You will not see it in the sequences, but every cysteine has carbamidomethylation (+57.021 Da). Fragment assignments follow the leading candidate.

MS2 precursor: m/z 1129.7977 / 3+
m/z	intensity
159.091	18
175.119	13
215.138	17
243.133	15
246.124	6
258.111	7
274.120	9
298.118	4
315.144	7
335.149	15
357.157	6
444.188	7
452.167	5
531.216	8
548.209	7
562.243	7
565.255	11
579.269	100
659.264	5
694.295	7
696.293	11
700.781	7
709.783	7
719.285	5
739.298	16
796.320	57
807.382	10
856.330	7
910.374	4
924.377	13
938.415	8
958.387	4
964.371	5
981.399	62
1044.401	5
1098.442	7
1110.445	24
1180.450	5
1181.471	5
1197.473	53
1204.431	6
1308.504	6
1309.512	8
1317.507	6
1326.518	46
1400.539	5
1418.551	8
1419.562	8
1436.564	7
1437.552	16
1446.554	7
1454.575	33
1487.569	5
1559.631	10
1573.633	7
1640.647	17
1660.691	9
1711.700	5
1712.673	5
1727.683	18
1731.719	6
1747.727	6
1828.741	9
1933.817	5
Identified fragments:
mz,ion
175.119,y1 +R
335.149,y2 +C
579.269,y4 +PF
739.298,y5 +C
796.320,y6 +G
924.377,y7 +Q
981.399,y8 +G
1110.445,y9 +E
1197.473,y10 +S
1326.518,y11 +E
1454.575,y12 +Q
1640.647,y13 +W
1727.683,y14 +S
1828.741,y15 +T
243.133,b2 +IE
694.295,b6
807.382,b7 +L
938.415,b8 +M
1098.442,b9 +C
1446.554,b12 +TSC
1559.631,b13 +L
1660.691,b14 +T
1747.727,b15 +S
562.243,y4-17
964.371,y8-17
1180.450,y10-17
1308.504,y11-18
1436.564,y12-18
1437.552,y12-17
215.138,a2
274.120,internal-CL
315.144,internal-WQ
444.188,internal-WQE
452.167,internal-PCGH
531.216,internal-SWQE
565.255,internal-PCGHL
696.293,internal-PCGHLM
159.091,imm W
1309.512,y11-18 13C
Assignment: IEPCGHLMCTSCLTSWQESEGQGCPFCR (99%)
Intensity explained: 83%
Protein's organism: Homo sapiens
Precursor neutral mass: 3386.371 Da
Order taken from the database: I1-E2, P3-H6, T10-C12, P25-F26

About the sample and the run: Biological source: Homo sapiens. Conditions of this sample: strain: RPTEC/TERT1; material: renal proximal tubular epithelial cells; genotype: APEX2 only; extract: streptavidin enrichment of biotinylated proteins. Peptides were produced with trypsin as the protease. Which instrument? Q Exactive.